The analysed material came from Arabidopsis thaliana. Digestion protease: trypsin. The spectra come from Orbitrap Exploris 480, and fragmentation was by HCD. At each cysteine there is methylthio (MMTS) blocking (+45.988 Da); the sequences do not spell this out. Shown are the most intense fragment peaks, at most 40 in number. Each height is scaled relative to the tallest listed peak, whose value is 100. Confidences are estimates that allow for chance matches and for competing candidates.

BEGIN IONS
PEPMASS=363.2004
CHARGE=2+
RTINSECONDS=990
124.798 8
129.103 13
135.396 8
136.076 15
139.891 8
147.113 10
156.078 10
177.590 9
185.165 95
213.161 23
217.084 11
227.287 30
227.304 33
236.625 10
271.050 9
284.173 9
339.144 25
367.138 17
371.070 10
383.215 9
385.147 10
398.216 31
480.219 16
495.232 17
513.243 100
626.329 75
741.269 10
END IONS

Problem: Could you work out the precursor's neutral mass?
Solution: The m/z less the proton mass (1.00728), all multiplied by 2, is 724.386 Da.

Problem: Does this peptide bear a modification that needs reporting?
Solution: The answer is no.

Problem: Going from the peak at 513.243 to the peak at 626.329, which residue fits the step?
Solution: Observed difference: 113.086. Matching residue: leucine or isoleucine (L/I). Residue mass: 113.084.

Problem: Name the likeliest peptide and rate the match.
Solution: VLDGGHK, 98%

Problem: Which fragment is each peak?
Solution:
m/z 129.10: y1-H2O
m/z 147.11: y1
m/z 185.17: a2
m/z 213.16: b2
m/z 284.17: y2
m/z 367.14: internal DGGH
m/z 398.22: y4
m/z 495.23: y5-H2O
m/z 513.24: y5
m/z 626.33: y6

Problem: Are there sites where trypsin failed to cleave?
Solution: There are none.

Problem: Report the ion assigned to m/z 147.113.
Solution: The signal at m/z 147.113 is annotated y1: the last residue (K), charge 1+.

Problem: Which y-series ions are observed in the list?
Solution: y1, y2, y4, y5 and y6.